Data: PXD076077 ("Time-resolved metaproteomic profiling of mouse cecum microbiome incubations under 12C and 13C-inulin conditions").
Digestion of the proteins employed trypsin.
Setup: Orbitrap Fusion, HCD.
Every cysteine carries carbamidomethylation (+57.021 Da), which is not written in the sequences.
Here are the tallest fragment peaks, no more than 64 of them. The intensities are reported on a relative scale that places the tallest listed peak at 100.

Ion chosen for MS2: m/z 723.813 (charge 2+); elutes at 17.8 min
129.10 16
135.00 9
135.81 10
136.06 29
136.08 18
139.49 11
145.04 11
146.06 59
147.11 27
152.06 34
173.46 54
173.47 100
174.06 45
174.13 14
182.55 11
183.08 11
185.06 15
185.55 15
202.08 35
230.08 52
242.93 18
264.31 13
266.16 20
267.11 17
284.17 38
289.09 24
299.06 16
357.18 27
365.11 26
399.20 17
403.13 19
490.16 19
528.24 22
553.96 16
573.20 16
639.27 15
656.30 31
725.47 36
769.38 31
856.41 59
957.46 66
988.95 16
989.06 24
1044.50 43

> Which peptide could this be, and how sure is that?
(+42.01)-MDNSTSLQEDHK
Chance of being right: 99%
Also possible: none

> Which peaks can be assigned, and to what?
129.10 y1-H2O, 146.06 a1, 147.11 y1, 174.06 b1, 202.08 internal-NS, 230.08 internal-DN, 266.16 y2-H2O, 284.17 y2, 289.09 b2, 399.20 y3, 403.13 b3, 490.16 b4, 528.24 y4, 573.20 b5-H2O, 639.27 y5-NH3, 656.30 y5, 769.38 y6, 856.41 y7, 957.46 y8, 1044.50 y9

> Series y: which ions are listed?
y1, y2, y3, y4, y5, y6, y7, y8 and y9.